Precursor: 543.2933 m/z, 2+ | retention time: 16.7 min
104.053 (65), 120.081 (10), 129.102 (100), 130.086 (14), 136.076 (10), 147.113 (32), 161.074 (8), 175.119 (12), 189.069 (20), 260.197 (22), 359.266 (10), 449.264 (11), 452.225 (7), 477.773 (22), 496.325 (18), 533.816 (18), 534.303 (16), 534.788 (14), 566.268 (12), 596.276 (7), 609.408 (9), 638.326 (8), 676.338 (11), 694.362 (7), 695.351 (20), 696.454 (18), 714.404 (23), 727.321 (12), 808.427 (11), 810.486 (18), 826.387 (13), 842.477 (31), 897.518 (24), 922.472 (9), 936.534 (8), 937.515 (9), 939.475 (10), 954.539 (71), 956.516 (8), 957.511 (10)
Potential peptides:
1) MGSNSLHVLK [almost certain]
Mods: none
Molecular formula: C46H80N14O14S
Calculated mass: 1084.5699 Da
Bonds covered: 8 of 9
Order taken from the database: N4-S5
Fragment annotation: {"104.053": "immonium M", "129.102": "y1-H2O", "130.086": "y1-NH3", "147.113": "y1", "161.074": "a2", "189.069": "b2", "260.197": "y2", "359.266": "y3", "449.264": "y8 2+", "452.225": "int(NSLH)", "477.773": "y9 2+", "496.325": "y4", "609.408": "y5", "727.321": "b7", "810.486": "y7", "826.387": "b8", "897.518": "y8", "936.534": "y9-H2O", "937.515": "y9-NH3", "939.475": "b9", "954.539": "y9"}

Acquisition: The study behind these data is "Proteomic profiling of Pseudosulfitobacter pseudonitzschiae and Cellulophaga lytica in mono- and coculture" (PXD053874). The study's record names Cellulophaga lytica and Pseudosulfitobacter pseudonitzschiae. Conditions of this sample: material: cells from agar colonies; medium: RMAR agar (1.2% agar). Peptides were generated by digestion with trypsin. Precursors were fragmented using HCD; instrument: Orbitrap Exploris 480.